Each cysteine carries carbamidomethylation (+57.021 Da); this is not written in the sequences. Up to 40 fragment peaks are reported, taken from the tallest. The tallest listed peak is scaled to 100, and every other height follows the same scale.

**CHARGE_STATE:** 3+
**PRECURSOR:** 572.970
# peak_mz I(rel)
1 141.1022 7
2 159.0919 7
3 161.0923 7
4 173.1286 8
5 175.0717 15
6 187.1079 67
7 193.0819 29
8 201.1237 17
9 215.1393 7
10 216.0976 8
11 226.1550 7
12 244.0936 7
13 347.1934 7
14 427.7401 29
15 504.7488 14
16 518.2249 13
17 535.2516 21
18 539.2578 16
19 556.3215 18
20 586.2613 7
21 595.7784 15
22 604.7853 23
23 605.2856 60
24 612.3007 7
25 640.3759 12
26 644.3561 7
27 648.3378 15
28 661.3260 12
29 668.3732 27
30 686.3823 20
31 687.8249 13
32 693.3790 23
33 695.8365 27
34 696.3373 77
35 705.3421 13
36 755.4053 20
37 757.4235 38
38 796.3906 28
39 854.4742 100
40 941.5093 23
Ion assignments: 187.1079 y2; 686.3823 y6; 757.4235 y7; 854.4742 y8; 427.7401 y8++; 941.5093 y9; 244.0936 b2; 535.2516 b4; 648.3378 b5; 668.3732 y6-H2O; 518.2249 b4-NH3; 216.0976 a2
Matches:
#1 NEKYLQSPALRTEPA, 0.99
Molecular formula: C75H121N21O25
Monoisotopic mass: 1715.8842 Da
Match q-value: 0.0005

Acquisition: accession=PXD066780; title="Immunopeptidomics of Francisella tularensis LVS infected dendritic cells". The study identifies MHC class II peptides from Francisella tularensis presented by mouse bone marrow-derived dendritic cells infected with the LVS strain or its dsbA deletion mutant, with lipopolysaccharide-stimulated uninfected cells as controls. It also compares the proteomes of in vitro cultured LVS and LVS dsbA mutant bacteria by label-free quantitation. Protease treatment was omitted before the peptides were measured. Instrument used: Q Exactive.